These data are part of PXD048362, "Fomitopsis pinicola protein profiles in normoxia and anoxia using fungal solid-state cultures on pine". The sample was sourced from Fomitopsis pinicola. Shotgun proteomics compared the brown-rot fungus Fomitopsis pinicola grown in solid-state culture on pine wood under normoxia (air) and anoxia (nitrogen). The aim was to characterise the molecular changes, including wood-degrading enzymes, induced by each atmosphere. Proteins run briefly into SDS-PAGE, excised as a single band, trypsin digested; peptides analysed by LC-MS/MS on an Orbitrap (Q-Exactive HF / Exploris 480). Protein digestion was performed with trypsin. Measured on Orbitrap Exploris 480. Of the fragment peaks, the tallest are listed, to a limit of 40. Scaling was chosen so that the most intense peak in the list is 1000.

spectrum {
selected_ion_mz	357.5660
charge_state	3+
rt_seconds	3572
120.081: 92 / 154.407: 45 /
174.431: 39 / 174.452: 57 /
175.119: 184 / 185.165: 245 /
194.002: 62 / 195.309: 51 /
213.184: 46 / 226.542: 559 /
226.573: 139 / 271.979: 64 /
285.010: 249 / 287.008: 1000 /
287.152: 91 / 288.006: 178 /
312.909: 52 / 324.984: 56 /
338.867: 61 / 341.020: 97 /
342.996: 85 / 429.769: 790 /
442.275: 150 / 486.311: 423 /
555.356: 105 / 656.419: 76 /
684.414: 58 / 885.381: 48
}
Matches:
1. VIFRLPGIR | possible, 50%
2. VIFRLPGLR | possible, 50%
The I/L forms fit the peaks equally well.
Peak labels under the best match:
- y7++, 429.77
- y8++, 486.31
- a2, 185.17
- y1, 175.12
- y4, 442.28
- y5, 555.36
- immonium F, 120.08